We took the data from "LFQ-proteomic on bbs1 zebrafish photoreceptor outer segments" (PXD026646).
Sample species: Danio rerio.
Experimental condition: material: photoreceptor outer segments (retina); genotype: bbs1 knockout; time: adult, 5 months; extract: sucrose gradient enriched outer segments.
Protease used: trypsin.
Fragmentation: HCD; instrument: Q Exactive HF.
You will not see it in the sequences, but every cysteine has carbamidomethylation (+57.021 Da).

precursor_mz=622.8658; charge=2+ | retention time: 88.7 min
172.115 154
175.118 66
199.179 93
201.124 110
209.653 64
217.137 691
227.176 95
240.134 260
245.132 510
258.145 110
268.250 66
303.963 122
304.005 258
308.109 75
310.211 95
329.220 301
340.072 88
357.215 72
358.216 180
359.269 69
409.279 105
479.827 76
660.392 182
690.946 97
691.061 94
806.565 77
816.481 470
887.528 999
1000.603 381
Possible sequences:
- MLLAGVSDVVLK (highly likely, 90%)
Chemical formula: C56H101N13O16S; Precursor error: -3.2 ppm; Bonds covered: 5 of 11; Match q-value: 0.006; Organism: Danio rerio; Observed mass: 1243.717 Da; Order not fixed by the main ion series: M1-L2, G5-V6, S7-V9, V10-K12
Annotation: 199.179 internal-LL-CO; 217.137 a2+; 227.176 internal-LL; 245.132 b2+; 358.216 b3+; 359.269 y3+; 660.392 y6+; 816.481 y8+; 887.528 y9+; 1000.603 y10+